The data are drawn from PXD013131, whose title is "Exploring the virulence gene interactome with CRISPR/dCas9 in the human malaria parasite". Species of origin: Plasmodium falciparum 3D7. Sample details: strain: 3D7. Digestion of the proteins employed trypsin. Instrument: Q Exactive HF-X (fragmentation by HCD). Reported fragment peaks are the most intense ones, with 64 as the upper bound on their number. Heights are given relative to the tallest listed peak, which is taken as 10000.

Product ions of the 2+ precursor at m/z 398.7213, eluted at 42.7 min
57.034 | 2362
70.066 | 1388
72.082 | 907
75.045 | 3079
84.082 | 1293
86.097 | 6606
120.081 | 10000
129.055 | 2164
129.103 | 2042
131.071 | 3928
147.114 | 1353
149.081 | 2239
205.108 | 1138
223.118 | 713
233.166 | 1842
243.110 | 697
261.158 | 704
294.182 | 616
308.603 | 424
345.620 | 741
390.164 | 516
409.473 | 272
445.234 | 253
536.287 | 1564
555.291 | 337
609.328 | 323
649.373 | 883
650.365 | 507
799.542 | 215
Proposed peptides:
1) FLGNAFK (confidence 0.90)
Elemental formula: C39H57N9O9; Theoretical neutral mass: 795.4279 Da; Precursor error: +0.2 ppm; Share of listed intensity explained: 56%; Cleavages seen: 4 of 6; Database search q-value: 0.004; From protein: ATP-dependent RNA helicase (PF3D7_0521700, Q8I3P6); Taxon: Plasmodium falciparum; Measured neutral mass: 795.428 Da
Interpreted peaks: 84.08: imm K-NH3, 86.10: imm L/I, 120.08: imm F, 129.10: y1-H2O, 147.11: y1, 233.17: a2, 243.11: internal GNA, 261.16: b2, 294.18: y2, 536.29: y5, 649.37: y6